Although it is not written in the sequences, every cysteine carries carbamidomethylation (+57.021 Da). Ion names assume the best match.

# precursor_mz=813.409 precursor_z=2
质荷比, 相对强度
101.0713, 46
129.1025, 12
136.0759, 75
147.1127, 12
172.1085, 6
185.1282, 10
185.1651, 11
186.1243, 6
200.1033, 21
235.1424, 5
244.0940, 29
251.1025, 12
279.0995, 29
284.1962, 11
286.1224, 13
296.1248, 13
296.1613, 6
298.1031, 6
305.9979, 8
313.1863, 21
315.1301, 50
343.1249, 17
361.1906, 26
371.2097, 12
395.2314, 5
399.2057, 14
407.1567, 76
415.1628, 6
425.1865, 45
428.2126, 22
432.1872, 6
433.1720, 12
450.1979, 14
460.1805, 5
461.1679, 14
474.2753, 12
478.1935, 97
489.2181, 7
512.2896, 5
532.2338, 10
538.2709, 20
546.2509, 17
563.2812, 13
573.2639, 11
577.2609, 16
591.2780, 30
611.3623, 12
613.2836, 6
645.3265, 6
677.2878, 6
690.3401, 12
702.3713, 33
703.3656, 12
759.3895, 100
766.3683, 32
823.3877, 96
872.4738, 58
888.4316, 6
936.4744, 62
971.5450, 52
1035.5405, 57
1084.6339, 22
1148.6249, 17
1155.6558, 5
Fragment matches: imm(Q) at 101.0713 | y1-H2O at 129.1025 | imm(Y) at 136.0759 | y1 at 147.1127 | internal-QA-CO at 172.1085 | internal-AI at 185.1282 | internal-QA at 200.1033 | internal-DQ at 244.0940 | a2 at 251.1025 | b2 at 279.0995 | internal-AIV at 284.1962 | internal-GPM at 286.1224 | internal-QAI at 313.1863 | internal-DQA at 315.1301 | y3-CH4SO at 361.1906 | internal-IGPM at 399.2057 | b3 at 407.1567 | y3 at 425.1865 | internal-DQAI at 428.2126 | a4 at 450.1979 | b4-H2O at 460.1805 | b4-NH3 at 461.1679 | y4-CH4SO at 474.2753 | b4 at 478.1935 | y4 at 538.2709 | a5 at 563.2812 | b5-H2O at 573.2639 | b5 at 591.2780 | b6 at 690.3401 | y6-CH4SO at 702.3713 | y7-CH4SO at 759.3895 | y6 at 766.3683 | y7 at 823.3877 | y8-CH4SO at 872.4738 | y8 at 936.4744 | y9-CH4SO at 971.5450 | y9 at 1035.5405 | y10-CH4SO at 1084.6339 | y10 at 1148.6249 | y11-CH4SO at 1155.6558
Candidate: YDQAIVIGPMIMM[Oxidation]K - 60%; alternatively YDQAIVIGPMIM[Oxidation]MK - 40%
Protein: Ferredoxin--NADP(+) reductase subunit alpha (CD630_15360, Q18C55) | Protein positions: 190-203 | Organism: Clostridioides difficile | Neutral mass: 1624.803 Da

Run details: Sample organism: Clostridioides difficile 630. Peptides were produced with trypsin as the protease. The spectra come from Q Exactive HF, and fragmentation was by HCD.